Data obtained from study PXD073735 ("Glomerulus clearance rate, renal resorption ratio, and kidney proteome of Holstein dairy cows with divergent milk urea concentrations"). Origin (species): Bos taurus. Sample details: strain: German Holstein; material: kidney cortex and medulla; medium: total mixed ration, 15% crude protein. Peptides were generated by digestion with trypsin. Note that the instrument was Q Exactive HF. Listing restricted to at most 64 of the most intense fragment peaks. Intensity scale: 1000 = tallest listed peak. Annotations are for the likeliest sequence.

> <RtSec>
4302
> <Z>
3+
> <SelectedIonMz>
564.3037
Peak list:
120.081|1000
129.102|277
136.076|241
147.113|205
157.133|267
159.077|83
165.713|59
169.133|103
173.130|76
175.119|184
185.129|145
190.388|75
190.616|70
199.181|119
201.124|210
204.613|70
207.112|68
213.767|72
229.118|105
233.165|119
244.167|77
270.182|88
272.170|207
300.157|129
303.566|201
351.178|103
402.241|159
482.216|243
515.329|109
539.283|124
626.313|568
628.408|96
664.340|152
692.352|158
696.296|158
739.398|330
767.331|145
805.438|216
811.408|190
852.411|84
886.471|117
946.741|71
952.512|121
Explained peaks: [(120.081, "imm. F"), (129.102, "y1-H2O"), (147.113, "y1"), (159.077, "internal SA"), (201.124, "y2-NH3"), (351.178, "b4"), (482.216, "b5"), (539.283, "y5"), (626.313, "y6"), (692.352, "b7"), (739.398, "y7"), (805.438, "b8"), (886.471, "y8"), (952.512, "b9")]
Candidates, best first:
1) AAAHMPLLFISFSSAK [confident]
Formula: C79H123N19O20S; Theoretical neutral mass: 1689.8912 Da; Explained intensity: 51%; Cleavages seen: 8 of 15; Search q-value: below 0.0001; Protein: All-trans-retinol 13,14-reductase (RETSAT, E1BDK9)